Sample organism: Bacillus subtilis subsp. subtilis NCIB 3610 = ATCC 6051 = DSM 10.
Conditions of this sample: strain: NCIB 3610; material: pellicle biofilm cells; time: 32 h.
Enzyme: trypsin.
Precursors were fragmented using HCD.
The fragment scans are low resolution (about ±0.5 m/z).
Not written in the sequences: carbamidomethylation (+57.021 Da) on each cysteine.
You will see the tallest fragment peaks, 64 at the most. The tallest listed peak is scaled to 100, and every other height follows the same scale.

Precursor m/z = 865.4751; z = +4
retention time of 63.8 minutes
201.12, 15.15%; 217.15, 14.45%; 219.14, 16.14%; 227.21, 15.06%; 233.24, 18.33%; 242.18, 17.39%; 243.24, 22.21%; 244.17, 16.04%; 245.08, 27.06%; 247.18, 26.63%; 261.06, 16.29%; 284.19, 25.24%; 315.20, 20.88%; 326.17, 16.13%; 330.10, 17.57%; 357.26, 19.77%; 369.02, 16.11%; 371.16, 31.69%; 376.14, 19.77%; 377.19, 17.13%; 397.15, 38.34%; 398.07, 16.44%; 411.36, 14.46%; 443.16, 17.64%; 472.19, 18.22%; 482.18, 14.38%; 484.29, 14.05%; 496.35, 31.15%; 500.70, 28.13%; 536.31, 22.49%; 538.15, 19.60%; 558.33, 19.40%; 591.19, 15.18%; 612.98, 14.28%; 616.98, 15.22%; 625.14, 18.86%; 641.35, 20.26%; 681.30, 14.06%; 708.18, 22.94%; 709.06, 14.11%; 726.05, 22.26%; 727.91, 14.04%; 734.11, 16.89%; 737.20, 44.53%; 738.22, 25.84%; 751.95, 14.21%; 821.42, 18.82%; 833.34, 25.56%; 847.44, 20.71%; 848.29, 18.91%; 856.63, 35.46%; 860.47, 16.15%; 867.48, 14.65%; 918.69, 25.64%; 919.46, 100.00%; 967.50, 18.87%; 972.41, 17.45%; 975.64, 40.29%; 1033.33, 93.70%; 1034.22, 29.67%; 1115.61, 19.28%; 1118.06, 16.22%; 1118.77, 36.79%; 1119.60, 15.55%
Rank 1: SPVLVETIQADAGIDIGDTFIGMHLKPVAVPVR (probable)
Share of listed intensity explained: 38%
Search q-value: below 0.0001
From protein: UPF0340 protein YwlG (ywlG, P39157)
Protein positions: 117-149
Organism: Bacillus subtilis
Precursor neutral mass: 3457.871 Da
Peak assignments: 919.46 is y17^2 | 1033.33 is y19^2 | 737.20 is y7 | 975.64 is y18^2 | 397.15 is b4 | 371.16 is y3 | 496.35 is b5 | 738.22 is y7 iso1 | 284.19 is b3 | 847.44 is y8-18 | 558.33 is y10^2 | 1115.61 is y10 | 967.50 is b9 | 625.14 is b6 | 821.42 is b8-18 | 1118.06 is y21^2